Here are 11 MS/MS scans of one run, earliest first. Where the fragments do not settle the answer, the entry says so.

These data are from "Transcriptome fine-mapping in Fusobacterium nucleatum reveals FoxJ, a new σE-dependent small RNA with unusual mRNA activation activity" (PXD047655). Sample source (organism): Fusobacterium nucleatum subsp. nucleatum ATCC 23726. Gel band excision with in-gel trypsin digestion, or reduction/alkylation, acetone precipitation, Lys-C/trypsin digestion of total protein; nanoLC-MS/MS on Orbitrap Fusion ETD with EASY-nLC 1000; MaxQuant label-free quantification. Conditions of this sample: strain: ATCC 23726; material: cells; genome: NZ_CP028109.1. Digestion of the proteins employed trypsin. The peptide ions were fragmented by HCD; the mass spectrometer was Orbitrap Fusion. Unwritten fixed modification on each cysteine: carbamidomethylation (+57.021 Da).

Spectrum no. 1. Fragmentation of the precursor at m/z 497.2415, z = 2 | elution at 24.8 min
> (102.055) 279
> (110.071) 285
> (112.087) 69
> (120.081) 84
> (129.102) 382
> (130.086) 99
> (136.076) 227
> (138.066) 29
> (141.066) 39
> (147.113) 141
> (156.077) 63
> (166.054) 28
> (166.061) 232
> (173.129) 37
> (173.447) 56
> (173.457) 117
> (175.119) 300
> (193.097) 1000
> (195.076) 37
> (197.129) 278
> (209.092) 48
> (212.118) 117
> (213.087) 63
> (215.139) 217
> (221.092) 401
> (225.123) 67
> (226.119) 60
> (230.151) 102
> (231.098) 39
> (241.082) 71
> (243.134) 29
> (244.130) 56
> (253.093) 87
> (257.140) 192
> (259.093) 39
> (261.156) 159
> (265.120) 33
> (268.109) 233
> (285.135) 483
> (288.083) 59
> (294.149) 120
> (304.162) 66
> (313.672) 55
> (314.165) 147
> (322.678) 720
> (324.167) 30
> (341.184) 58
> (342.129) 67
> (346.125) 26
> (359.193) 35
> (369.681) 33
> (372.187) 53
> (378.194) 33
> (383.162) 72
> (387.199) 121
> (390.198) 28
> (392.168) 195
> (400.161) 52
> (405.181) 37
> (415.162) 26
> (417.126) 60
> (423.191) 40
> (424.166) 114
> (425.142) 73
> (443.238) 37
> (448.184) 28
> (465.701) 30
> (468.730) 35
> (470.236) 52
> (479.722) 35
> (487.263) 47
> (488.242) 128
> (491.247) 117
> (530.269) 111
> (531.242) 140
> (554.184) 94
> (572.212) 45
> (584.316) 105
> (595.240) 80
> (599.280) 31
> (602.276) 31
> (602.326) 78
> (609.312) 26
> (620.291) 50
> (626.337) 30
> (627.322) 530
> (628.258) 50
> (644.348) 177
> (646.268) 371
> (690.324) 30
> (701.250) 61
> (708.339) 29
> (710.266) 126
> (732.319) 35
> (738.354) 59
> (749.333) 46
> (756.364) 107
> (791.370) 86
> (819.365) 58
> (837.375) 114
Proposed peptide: GYEPSRER
Conf.: fair, 65%
Not ruled out: other, speculative, 35%
Fragment assignments: 193.10 [a2] | 322.68 [y5^2] | 627.32 [y5-NH3] | 221.09 [b2] | 175.12 [y1] | 102.06 [Imm-E] | 136.08 [Imm-Y] | 644.35 [y5] | 314.17 [y5-NH3^2] | 387.20 [y6^2] | 530.27 [y4-NH3] | 756.36 [y6-NH3] | 791.37 [a7] | 112.09 [Imm-R-NH3] | 304.16 [y2] | 819.37 [b7] | 313.67 [y5-H2O^2] | 470.24 [internal EPSR] | 443.24 [y3-NH3] | 468.73 [y7^2] | 378.19 [y6-H2O^2] | 626.34 [y5-H2O] | 690.32 [b6]

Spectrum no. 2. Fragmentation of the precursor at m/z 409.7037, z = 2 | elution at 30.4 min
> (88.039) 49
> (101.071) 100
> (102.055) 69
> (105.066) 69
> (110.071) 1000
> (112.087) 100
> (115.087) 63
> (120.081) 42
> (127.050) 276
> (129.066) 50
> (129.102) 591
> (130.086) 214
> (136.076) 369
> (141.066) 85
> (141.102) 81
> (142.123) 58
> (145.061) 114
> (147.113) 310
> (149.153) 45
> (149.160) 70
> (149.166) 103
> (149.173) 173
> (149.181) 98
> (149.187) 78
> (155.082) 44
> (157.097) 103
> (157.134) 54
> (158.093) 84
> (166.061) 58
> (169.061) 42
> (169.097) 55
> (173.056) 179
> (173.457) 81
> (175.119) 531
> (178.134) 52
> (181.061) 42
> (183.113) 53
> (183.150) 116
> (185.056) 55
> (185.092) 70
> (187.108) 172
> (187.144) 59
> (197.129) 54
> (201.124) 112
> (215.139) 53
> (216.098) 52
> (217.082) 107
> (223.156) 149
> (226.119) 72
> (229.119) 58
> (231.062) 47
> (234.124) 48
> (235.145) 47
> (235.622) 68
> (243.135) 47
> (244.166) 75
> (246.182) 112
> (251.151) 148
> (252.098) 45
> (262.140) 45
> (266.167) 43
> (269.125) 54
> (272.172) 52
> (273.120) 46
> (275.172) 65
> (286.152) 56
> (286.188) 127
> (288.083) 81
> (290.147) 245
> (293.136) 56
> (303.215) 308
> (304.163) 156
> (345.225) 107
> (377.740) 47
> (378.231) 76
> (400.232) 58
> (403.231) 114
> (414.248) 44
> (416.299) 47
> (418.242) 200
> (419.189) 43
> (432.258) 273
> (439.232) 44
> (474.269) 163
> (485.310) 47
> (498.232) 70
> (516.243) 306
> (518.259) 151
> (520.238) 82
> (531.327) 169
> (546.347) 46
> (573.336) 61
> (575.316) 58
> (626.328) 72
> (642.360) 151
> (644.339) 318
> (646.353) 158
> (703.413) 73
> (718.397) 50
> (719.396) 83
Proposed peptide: not identified

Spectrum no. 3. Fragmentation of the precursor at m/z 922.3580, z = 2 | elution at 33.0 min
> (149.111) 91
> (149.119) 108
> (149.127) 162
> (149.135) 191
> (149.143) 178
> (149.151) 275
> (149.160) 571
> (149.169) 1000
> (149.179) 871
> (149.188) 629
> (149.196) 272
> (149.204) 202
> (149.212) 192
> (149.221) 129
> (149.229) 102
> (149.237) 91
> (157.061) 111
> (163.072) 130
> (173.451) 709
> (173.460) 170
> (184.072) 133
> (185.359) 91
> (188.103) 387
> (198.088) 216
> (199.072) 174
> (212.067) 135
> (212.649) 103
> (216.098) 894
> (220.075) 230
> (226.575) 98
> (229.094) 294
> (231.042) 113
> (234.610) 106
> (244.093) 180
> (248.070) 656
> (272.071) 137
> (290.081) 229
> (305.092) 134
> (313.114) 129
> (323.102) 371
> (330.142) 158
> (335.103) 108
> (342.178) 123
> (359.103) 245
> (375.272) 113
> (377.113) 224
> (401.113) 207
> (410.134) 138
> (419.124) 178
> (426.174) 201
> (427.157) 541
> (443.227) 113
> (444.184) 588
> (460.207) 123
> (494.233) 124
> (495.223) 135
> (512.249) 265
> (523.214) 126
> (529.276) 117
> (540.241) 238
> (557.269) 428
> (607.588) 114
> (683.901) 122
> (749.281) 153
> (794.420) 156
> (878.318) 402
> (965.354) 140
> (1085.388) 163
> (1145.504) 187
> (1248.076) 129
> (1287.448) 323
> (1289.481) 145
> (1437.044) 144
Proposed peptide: NTNNISDKEECESCSG
Conf.: firm, 99%
Not ruled out: none close
Modifications: only the fixed ones | Explained intensity: 40%
Fragment assignments: 216.10 [b2] | 444.18 [b4] | 427.16 [b4-NH3] | 557.27 [b5] | 188.10 [a2] | 323.10 [y3] | 1287.45 [y11] | 359.10 [internal CES-H2O] | 540.24 [b5-NH3] | 377.11 [internal CES] | 198.09 [b2-H2O] | 401.11 [internal EEC-H2O] | 426.17 [b4-H2O] | 1145.50 [b10] | 419.12 [internal EEC] | 199.07 [b2-NH3] | 1085.39 [y9] | 330.14 [b3] | 749.28 [y13-NH3^2] | 410.13 [y4] | 305.09 [y3-H2O] | 163.07 [y2] | 313.11 [b3-NH3] | 460.21 [internal SDKE] | 342.18 [internal NNI] | 529.28 [a5] | 443.23 [internal TNNI] | 335.10 [internal SCS]

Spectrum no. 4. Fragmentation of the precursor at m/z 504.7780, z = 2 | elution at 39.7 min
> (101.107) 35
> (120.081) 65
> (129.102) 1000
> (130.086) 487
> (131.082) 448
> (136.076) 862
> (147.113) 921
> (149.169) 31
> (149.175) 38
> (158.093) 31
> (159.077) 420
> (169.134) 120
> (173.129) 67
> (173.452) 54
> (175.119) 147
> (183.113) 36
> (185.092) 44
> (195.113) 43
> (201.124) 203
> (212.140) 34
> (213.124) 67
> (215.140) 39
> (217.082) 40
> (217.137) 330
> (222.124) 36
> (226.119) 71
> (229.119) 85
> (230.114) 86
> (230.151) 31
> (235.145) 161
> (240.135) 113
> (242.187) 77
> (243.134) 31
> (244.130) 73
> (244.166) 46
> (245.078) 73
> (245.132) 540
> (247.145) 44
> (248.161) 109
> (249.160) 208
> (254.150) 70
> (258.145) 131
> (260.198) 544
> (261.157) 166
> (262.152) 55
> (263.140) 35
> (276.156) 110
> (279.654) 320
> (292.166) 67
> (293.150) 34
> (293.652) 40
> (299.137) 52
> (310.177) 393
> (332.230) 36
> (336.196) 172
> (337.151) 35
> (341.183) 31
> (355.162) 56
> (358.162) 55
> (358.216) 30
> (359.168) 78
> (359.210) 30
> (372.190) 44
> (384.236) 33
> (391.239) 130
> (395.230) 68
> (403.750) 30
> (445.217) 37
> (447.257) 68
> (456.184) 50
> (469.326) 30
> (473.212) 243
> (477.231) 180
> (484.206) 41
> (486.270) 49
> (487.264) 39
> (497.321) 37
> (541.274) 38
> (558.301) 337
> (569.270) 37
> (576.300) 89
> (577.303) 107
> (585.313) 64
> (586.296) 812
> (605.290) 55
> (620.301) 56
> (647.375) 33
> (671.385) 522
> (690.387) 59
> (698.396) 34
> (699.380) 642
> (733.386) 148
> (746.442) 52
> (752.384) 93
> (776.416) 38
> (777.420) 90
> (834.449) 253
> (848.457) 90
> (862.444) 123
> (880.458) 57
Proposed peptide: SDRNLIYK
Conf.: good, 85%
Not ruled out: other, speculative, 15%
Modifications: none | Explained intensity: 48%
Fragment assignments: 129.10 [y1-H2O] | 147.11 [y1] | 136.08 [Imm-Y] | 586.30 [b5] | 699.38 [b6] | 671.39 [a6] | 130.09 [y1-NH3] | 310.18 [y2] | 558.30 [a5] | 834.45 [a7] | 473.21 [b4] | 862.44 [b7] | 359.17 [b3] | 292.17 [y2-H2O] | 456.18 [b4-NH3] | 293.65 [b5^2] | 569.27 [b5-NH3] | 445.22 [a4] | 497.32 [internal RNLI] | 101.11 [Imm-K] | 293.15 [y2-NH3] | 384.24 [internal RNL] | 403.75 [y6^2]

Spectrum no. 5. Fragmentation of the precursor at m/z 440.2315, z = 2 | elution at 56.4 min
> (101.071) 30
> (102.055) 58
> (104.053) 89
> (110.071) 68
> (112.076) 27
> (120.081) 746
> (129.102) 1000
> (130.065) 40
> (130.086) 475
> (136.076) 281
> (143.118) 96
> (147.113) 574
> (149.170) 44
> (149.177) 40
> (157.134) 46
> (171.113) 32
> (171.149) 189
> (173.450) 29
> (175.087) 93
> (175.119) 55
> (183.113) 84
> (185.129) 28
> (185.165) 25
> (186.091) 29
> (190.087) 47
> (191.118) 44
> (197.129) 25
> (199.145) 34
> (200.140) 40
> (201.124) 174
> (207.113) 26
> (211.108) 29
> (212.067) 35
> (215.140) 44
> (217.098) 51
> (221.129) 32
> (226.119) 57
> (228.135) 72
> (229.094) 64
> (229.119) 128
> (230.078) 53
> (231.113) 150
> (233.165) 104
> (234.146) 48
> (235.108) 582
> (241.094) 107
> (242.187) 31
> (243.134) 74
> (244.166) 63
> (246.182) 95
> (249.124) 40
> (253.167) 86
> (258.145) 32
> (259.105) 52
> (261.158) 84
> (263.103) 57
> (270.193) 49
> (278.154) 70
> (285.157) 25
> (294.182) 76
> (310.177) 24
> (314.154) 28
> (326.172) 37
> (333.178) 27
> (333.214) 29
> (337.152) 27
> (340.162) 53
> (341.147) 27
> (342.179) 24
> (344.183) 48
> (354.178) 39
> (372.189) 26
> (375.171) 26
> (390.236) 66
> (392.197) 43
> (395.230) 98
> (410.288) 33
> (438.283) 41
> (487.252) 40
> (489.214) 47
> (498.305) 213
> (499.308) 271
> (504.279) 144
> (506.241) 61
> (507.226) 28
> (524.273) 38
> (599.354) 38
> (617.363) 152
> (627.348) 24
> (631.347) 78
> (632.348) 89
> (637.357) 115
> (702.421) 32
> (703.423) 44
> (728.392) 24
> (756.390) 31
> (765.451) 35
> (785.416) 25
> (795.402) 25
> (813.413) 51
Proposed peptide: DFINGSVK
Conf.: good, 95%
Not ruled out: none close
Modifications: none | Explained intensity: 45%
Fragment assignments: 129.10 [y1-H2O] | 120.08 [Imm-F] | 235.11 [a2] | 147.11 [y1] | 130.09 [y1-NH3] | 617.36 [y6] | 504.28 [y5] | 241.09 [internal NGS-H2O] | 246.18 [y2] | 390.24 [y4] | 263.10 [b2] | 259.11 [internal NGS] | 487.25 [y5-NH3] | 599.35 [y6-H2O] | 333.21 [y3] | 372.19 [internal INGS] | 285.16 [internal ING]

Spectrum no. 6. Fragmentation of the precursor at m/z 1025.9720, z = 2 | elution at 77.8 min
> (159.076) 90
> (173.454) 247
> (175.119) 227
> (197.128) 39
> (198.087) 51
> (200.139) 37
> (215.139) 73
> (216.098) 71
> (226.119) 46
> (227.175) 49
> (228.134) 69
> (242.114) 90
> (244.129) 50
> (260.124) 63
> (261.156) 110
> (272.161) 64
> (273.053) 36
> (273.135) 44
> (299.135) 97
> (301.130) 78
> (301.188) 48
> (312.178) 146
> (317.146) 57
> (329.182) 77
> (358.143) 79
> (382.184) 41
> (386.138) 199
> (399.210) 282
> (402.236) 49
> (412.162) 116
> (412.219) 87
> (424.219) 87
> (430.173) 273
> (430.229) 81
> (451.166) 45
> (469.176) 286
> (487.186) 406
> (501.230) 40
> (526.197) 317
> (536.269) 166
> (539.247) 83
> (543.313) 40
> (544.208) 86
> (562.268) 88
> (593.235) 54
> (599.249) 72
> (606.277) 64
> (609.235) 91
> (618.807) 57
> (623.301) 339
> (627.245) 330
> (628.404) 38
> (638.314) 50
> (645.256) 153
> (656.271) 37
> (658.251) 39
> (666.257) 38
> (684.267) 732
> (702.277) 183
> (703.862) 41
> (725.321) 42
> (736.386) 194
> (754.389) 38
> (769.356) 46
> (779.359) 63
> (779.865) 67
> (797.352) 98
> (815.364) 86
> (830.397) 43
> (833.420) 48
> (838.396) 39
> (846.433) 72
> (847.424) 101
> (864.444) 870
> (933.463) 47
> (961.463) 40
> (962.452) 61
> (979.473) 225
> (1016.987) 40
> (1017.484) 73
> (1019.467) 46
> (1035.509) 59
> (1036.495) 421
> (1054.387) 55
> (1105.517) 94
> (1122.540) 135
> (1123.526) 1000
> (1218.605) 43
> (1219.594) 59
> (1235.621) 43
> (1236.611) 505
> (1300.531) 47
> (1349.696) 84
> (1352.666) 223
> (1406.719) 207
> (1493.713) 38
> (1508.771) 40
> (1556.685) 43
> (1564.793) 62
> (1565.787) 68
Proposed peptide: no reliable match
A peptide near this m/z would explain some peaks: EYHYYDNSINIVDYNK (2+), giving 261.16 [y2] | 424.22 [y3] | 430.17 [b3] | 539.25 [y4] | 593.24 [b4] | 638.31 [y5]

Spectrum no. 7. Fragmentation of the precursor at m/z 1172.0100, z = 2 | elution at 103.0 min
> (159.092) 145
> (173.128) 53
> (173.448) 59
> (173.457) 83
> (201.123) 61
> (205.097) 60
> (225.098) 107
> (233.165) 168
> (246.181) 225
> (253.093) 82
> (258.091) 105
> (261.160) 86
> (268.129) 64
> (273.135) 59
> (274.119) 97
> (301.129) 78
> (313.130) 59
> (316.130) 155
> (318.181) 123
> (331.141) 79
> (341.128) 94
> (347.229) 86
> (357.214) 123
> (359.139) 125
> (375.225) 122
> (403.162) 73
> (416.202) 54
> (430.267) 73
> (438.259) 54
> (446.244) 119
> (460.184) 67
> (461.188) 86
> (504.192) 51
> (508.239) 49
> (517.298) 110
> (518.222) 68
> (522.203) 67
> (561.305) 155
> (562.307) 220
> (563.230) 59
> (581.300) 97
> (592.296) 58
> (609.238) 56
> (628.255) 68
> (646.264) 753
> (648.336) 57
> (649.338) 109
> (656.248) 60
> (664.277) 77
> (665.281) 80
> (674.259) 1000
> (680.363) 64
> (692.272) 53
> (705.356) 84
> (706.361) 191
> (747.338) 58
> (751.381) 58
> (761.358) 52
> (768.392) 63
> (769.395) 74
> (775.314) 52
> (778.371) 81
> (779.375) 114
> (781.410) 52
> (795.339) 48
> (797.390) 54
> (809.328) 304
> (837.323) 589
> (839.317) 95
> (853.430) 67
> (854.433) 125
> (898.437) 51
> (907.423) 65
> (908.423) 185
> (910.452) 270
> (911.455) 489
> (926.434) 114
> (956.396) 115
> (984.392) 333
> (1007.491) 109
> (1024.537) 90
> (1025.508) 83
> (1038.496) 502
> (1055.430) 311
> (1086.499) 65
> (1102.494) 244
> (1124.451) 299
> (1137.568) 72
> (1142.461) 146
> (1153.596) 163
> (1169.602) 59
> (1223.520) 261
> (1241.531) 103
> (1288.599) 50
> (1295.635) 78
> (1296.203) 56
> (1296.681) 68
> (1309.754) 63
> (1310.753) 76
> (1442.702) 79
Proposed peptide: not identified

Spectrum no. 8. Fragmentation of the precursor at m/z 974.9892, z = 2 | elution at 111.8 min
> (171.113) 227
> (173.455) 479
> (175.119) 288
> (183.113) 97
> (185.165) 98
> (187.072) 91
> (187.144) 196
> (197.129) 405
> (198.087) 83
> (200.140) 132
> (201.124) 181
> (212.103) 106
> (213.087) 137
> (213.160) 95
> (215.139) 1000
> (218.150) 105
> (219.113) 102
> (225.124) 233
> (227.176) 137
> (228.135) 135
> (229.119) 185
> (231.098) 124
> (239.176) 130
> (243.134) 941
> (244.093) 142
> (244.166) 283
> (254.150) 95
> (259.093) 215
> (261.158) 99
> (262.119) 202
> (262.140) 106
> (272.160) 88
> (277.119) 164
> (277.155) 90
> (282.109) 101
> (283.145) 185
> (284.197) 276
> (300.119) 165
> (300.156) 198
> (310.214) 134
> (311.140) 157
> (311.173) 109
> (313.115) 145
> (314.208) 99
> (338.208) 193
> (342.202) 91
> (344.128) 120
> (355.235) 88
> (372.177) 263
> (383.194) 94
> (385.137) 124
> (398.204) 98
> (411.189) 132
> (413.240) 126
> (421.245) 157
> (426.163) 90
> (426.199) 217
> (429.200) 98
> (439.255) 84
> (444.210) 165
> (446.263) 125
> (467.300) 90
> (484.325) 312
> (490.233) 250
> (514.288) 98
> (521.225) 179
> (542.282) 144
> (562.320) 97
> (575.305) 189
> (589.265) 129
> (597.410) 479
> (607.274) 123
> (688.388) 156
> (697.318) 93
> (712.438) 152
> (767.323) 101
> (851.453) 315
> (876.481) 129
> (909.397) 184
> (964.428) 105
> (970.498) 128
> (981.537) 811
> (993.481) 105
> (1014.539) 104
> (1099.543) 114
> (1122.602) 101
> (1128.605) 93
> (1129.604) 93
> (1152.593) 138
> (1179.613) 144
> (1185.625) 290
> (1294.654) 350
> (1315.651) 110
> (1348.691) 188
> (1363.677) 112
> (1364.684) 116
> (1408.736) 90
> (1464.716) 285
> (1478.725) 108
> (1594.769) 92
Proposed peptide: ELLDYYFENSINSTIK
Conf.: tentative, 60%
Not ruled out: other, tentative, 40%
Fragment assignments: 215.14 [a2] | 243.13 [b2] | 225.12 [b2-H2O] | 338.21 [b3-H2O] | 1152.59 [y10] | 876.48 [y8] | 1315.65 [y11] | 1478.73 [y12] | 562.32 [y5]
Another precursor seems to contribute: GLLEEIDGGTIYIEDIAK (2+), giving 171.11 [b2] | 218.15 [y2] | 284.20 [b3] | 413.24 [b4] | 446.26 [y4] | 542.28 [b5] | 575.31 [y5] | 688.39 [y6] | 851.45 [y7] | 1122.60 [y10] | 1294.65 [y12]

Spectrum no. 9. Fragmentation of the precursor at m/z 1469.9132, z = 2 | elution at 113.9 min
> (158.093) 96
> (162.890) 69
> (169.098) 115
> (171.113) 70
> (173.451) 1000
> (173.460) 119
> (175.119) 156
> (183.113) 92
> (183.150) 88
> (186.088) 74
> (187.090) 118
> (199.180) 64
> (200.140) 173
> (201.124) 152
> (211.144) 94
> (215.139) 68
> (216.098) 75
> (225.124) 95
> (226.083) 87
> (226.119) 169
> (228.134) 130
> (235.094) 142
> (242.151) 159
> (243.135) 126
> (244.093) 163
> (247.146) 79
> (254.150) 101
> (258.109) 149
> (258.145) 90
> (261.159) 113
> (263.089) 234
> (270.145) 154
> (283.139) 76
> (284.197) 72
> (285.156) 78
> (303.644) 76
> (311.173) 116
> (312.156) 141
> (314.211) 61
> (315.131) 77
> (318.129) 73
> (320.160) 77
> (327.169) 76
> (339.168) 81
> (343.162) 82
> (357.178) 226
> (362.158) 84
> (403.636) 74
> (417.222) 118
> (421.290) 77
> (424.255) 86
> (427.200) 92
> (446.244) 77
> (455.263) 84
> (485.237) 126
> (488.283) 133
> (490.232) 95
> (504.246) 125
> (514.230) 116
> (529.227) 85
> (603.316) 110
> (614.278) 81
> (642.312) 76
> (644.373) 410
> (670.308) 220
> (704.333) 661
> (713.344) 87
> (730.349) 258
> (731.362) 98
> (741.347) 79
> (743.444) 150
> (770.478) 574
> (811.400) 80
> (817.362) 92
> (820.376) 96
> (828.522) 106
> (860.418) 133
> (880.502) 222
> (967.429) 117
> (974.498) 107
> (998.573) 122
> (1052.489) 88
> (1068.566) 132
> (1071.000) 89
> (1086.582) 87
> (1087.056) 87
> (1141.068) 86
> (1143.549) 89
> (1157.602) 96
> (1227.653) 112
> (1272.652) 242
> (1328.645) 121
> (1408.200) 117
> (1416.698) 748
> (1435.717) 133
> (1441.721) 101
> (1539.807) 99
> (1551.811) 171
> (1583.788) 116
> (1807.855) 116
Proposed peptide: unassigned

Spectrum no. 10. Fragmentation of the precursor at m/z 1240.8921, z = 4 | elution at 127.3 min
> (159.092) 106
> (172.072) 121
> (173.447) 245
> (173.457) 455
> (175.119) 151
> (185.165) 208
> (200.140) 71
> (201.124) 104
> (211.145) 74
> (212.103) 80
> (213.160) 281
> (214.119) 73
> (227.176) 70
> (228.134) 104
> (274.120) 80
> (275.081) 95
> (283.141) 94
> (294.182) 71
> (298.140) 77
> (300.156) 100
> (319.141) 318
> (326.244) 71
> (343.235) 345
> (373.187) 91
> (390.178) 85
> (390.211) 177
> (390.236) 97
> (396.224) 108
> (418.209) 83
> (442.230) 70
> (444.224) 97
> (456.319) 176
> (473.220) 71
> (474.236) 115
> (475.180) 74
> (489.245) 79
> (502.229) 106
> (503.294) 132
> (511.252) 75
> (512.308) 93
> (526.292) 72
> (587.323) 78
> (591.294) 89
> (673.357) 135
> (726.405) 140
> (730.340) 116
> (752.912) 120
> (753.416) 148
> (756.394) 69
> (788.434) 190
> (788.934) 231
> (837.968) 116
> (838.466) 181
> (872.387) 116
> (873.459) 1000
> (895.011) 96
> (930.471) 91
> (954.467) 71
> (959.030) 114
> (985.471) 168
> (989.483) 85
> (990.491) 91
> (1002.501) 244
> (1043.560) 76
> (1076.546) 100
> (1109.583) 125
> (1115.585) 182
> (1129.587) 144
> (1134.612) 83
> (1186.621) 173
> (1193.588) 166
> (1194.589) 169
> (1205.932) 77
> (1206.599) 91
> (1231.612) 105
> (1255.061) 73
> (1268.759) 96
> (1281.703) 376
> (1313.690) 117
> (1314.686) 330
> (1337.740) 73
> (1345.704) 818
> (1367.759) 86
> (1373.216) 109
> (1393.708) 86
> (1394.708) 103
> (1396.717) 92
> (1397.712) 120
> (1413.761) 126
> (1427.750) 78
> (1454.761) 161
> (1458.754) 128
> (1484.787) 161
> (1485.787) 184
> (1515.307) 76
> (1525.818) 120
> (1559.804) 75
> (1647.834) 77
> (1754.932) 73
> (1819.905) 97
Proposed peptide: no peptide assigned

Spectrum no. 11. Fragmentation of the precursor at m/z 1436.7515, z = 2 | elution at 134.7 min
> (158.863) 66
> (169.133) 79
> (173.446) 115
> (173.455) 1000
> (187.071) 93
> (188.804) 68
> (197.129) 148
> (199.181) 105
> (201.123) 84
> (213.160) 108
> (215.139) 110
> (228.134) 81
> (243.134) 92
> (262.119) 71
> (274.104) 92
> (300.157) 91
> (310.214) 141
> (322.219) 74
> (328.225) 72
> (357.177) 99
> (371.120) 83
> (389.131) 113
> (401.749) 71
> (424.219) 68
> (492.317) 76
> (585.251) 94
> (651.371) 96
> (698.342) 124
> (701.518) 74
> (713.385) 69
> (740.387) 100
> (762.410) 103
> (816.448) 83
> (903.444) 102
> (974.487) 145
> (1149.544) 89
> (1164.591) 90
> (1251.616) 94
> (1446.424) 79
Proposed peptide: no confident match